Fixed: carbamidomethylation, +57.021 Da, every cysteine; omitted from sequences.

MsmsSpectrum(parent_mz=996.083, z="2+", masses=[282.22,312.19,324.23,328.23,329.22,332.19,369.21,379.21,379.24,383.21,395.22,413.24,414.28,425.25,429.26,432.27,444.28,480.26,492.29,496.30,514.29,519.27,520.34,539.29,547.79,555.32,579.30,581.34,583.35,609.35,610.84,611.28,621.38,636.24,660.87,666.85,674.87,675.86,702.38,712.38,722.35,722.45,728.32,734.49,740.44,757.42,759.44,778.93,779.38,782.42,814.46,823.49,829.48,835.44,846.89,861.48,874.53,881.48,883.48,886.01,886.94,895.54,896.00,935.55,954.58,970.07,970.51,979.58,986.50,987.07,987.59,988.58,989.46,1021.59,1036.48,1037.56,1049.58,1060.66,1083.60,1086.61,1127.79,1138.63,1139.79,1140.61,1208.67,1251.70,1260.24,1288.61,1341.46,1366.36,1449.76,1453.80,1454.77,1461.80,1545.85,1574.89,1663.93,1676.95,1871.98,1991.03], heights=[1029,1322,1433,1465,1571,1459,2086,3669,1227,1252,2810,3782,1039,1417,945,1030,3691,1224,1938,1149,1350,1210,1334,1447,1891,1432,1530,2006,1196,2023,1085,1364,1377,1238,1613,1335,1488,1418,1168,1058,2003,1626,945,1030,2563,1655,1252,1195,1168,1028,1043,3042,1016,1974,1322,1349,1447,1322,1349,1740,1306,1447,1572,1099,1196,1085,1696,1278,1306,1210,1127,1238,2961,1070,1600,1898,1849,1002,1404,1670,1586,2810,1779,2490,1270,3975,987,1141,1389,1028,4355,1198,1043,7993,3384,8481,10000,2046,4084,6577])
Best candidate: LLTPITTLTSQQIHQILA
Est. probability: 60%
Alternatives: other (prob. 40%)
Assignments:
- 444.28: y4
- 581.34: y5
- 1037.56: y9
- 1138.63: y10
- 1251.70: y11
- 1453.80: y13
- 1663.93: y15
- 328.23: b3
- 954.58: b9
- 520.34: b5-18
- 722.45: b7-18
- 829.48: b15-18(2+)
- 886.01: b16-18(2+)
- 987.07: precursor-18(2+)

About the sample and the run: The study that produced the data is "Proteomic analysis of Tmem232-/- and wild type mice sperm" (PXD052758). Biological source: Mus musculus. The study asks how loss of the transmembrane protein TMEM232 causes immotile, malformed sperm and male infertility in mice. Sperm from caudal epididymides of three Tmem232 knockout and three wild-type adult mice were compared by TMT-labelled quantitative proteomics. The sample: material: sperm from caudal epididymis; time: 8 weeks old; multiplexed genotypes: Tmem232 knockout and wild type. Protein digestion was performed with trypsin. The instrument was timsTOF Pro. The peak lists were processed by MaxQuant, which moves fragments of known charge to their 1+ m/z.